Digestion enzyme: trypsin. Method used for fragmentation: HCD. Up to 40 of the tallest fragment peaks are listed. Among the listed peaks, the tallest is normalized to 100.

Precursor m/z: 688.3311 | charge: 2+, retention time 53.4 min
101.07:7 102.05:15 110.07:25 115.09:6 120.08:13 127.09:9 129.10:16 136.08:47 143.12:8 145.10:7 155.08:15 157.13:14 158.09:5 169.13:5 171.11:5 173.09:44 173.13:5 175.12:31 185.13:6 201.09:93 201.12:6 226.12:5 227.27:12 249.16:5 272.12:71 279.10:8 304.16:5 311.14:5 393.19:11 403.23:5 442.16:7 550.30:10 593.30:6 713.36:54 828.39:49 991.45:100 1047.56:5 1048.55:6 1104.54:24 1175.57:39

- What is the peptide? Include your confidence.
  AEALYDYFVER, very strong, 99%

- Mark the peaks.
  175.12 [y(1)+] | 304.16 [y(2)+] | 403.23 [y(3)+] | 550.30 [y(4)+] | 713.36 [y(5)+] | 828.39 [y(6)+] | 991.45 [y(7)+] | 1104.54 [y(8)+] | 1175.57 [y(9)+] | 201.09 [b(2)+] | 272.12 [b(3)+] | 158.09 [y(1)-NH3+] | 173.09 [a(2)+] | 157.13 [AL-CO internal] | 185.13 [AL internal] | 279.10 [YD internal] | 311.14 [YF internal] | 442.16 [YDY internal] | 102.05 [E immonium] | 120.08 [F immonium] | 136.08 [Y immonium]

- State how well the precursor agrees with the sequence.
  Computed m/z 688.3301, giving +1.5 ppm error.

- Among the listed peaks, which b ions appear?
  b2 and b3.